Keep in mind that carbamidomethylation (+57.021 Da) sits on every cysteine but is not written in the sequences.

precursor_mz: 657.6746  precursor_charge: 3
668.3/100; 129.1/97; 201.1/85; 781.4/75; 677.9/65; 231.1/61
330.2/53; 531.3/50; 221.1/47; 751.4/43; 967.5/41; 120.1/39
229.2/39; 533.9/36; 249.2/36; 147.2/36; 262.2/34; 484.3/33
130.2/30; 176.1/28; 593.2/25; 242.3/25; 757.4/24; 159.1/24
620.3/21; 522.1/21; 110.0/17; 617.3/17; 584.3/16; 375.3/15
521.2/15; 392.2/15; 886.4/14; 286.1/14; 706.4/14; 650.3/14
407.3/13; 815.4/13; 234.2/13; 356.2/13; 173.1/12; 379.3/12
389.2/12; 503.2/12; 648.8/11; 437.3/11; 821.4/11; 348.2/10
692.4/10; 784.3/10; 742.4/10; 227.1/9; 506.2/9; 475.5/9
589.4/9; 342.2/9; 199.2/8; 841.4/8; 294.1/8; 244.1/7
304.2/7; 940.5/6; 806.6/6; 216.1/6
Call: DILKFPEELEHVESASK (confidence 0.99)
Modified residues: none
Mass error: +1.2 ppm
Intensity explained: 38%
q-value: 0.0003
Stretches of unproven order: D1-I2, P6-L9, S14-A15
Peak annotations: 110.0 imm. H; 120.1 imm. F; 129.1 y1-H2O; 147.2 y1; 201.1 a2; 216.1 y2-H2O; 229.2 b2; 234.2 y2; 342.2 b3; 375.3 y4-NH3; 379.3 y7++; 392.2 y4; 503.2 y5-H2O; 521.2 y5; 589.4 a5; 617.3 b5; 620.3 y6; 677.9 y12++; 751.4 y13++; 757.4 y7; 806.6 y14-H2O++; 886.4 y8

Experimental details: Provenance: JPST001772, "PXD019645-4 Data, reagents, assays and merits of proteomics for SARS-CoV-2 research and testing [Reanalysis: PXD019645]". The digestion used trypsin. MS/MS acquired on Orbitrap Fusion Lumos. MS2 resolution: low (0.5 m/z tolerance).